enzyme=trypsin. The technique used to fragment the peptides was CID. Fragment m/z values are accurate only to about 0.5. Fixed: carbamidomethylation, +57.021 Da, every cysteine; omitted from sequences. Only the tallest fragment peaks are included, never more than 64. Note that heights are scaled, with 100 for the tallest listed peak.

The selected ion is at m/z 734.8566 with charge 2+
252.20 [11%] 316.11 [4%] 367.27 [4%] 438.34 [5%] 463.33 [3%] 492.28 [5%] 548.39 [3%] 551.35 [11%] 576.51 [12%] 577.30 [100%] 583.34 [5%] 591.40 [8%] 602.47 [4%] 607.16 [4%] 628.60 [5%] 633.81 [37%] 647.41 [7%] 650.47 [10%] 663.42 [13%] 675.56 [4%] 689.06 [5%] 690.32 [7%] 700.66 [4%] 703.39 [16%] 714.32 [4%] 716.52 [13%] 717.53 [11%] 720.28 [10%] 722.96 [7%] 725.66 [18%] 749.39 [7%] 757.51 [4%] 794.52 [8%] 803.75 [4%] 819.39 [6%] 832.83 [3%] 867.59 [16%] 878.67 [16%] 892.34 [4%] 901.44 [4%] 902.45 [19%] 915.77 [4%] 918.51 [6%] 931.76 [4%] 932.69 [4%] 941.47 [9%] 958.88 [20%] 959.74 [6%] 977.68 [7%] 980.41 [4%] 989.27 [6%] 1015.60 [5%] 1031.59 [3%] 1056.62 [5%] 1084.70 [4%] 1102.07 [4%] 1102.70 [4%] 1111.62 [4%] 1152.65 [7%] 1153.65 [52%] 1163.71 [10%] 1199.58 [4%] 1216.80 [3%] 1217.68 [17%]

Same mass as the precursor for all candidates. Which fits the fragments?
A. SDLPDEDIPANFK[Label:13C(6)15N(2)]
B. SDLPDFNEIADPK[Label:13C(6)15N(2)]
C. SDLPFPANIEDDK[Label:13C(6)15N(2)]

Option B.

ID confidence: 99%
Peak annotations:
ion	m/z
y2	252.20
b3	316.11
y3	367.27
y4	438.34
y5	551.35
y10^2	577.30
y11^2	633.81
y6-NH3	663.42
p-H2O^2	725.66
y7	794.52
b8-NH3	901.44
b8	918.51
y8	941.47
b9	1031.59
y9	1056.62
b10	1102.70
y10	1153.65
b11-H2O	1199.58
b11	1217.68